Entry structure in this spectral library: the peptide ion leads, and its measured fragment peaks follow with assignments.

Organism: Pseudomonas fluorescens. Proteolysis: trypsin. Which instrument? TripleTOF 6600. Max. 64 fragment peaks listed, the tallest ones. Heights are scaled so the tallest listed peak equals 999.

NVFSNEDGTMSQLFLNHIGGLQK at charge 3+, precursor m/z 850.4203
86.097   39 L/I immonium
120.078   28 F immonium
169.101   21
186.124   312 a2
214.120   152 b2
228.129   15
361.184   31 b3
502.295   37 y5
604.311   45
615.380   24 y6
625.346   17
641.317   14
674.277   16 b6-NH3
691.299   13 b6
711.330   20
715.344   20
732.387   17
738.406   19
751.333   14
752.445   31 y7
802.369   14
830.404   14
831.435   46
855.409   13
858.402   26
860.446   17
866.482   41 y8
872.466   39 y16++
876.473   14
892.467   15
960.490   28
962.542   13 y9-NH3
973.470   14
979.567   66 y9
990.524   15
1021.474   24
1042.487   14
1073.572   16
1085.497   15
1093.600   13
1126.638   91 y10
1134.540   27
1216.681   31
1223.108   13
1223.654   17
1239.723   56 y11
1335.613   19
1367.801   17 y12
1437.787   13 y13-NH3
1454.817   54 y13
1485.727   35
1485.737   23
1681.886   19
1702.906   256
1858.946   42 y17
1987.964   49 y18
2102.058   70 y19
2189.067   341 y20
2318.158   22 y21-H2O
2319.121   22 y21-NH3
2336.144   999 y21
2336.159   49
2533.244   17
2551.272   64
ID confidence: very strong